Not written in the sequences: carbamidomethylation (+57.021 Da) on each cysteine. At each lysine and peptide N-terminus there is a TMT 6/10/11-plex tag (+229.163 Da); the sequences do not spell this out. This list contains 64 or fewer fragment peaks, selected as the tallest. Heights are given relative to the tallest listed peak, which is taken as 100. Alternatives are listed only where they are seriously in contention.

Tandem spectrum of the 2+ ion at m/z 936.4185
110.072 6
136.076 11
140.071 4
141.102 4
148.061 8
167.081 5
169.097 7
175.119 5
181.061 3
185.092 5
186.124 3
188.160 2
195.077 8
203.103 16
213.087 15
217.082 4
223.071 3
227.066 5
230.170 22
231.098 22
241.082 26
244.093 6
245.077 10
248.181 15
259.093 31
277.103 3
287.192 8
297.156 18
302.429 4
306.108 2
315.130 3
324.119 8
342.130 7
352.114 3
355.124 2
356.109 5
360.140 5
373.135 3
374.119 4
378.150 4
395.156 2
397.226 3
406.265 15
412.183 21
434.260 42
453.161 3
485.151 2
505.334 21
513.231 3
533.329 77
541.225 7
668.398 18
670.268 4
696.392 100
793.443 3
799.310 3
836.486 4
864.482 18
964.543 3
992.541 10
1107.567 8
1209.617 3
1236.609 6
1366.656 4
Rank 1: GFVYPAQDEEETEE, confident, 99%
Mods: only the fixed ones
Error: -4.7 ppm
Intensity explained: 81%
Backbone bonds with an ion: 12 of 13
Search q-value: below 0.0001
Organism: Synechococcus elongatus
Fragment ions:
110.072 6 n/a
136.076 11 immonium Y
140.071 4 n/a
141.102 4 PA-CO internal
148.061 8 y1+
167.081 5 n/a
169.097 7 PA internal
175.119 5 n/a
181.061 3 n/a
185.092 5 n/a
186.124 3 n/a
188.160 2 n/a
195.077 8 n/a
203.103 16 ET-CO internal
213.087 15 ET-H2O internal
217.082 4 DE-CO internal
223.071 3 n/a
227.066 5 DE-H2O internal
230.170 22 cleaved tag
231.098 22 ET internal
241.082 26 n/a
244.093 6 QD internal
245.077 10 DE internal
248.181 15 n/a
259.093 31 y2-H2O+
277.103 3 y2+
287.192 8 b1+
297.156 18 PAQ internal
302.429 4 n/a
306.108 2 n/a
315.130 3 AQD internal
324.119 8 n/a
342.130 7 n/a
352.114 3 n/a
355.124 2 QDE-H2O internal
356.109 5 DEE-H2O internal
360.140 5 y3-H2O+
373.135 3 QDE internal
374.119 4 DEE internal
378.150 4 y3+
395.156 2 n/a
397.226 3 n/a
406.265 15 a2+
412.183 21 PAQD internal
434.260 42 b2+
453.161 3 n/a
485.151 2 n/a
505.334 21 a3+
513.231 3 n/a
533.329 77 b3+
541.225 7 PAQDE internal
668.398 18 a4+
670.268 4 PAQDEE internal
696.392 100 b4+
793.443 3 b5+
799.310 3 n/a
836.486 4 a6+
864.482 18 b6+
964.543 3 a7+
992.541 10 b7+
1107.567 8 b8+
1209.617 3 n/a
1236.609 6 b9+
1366.656 4 n/a

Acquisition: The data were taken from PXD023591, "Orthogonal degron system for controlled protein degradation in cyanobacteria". Organism(s): Synechococcus elongatus PCC 7942 = FACHB-805. Sample details: strain: PCC 7942; method: TMT labelling, nanoLC-MS/MS Q Exactive HF-X, HCD DDA; mixed conditions: uninduced, 2 h induced, 4 h induced degron system (3 replicates each). The sample was digested using trypsin.